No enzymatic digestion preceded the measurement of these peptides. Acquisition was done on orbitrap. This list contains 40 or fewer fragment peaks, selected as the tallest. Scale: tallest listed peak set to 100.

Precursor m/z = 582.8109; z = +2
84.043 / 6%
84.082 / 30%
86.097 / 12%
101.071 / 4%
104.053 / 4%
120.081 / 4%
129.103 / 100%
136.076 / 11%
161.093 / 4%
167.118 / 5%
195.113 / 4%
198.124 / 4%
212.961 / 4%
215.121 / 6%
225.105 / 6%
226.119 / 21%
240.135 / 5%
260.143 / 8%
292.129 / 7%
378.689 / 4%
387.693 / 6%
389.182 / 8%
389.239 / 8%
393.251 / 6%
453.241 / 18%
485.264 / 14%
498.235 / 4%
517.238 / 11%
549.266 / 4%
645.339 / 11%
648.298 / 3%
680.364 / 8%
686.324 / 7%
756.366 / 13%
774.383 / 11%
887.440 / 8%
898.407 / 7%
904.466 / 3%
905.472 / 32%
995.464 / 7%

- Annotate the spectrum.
  389.239 = y3; 680.364 = y5; 905.472 = y7; 453.241 = y7++; 260.143 = b2; 904.466 = b7; 887.440 = b7-NH3; 389.182 = int(PQY); 517.238 = int(PQYQ); 549.266 = int(YQKE); 645.339 = int(PQYQK); 774.383 = int(PQYQKE); 84.043 = E-H2O immonium; 84.082 = K-NH3 immonium; 86.097 = L/I immonium; 101.071 = Q immonium; 104.053 = M immonium; 136.076 = Y immonium

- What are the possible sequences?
  KMPQYQKEL (confidence 0.99)

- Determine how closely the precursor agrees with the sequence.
  Referenced to the computed m/z of 582.8077, the error is +5.5 ppm.

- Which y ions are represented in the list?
  y3, y5 and y7.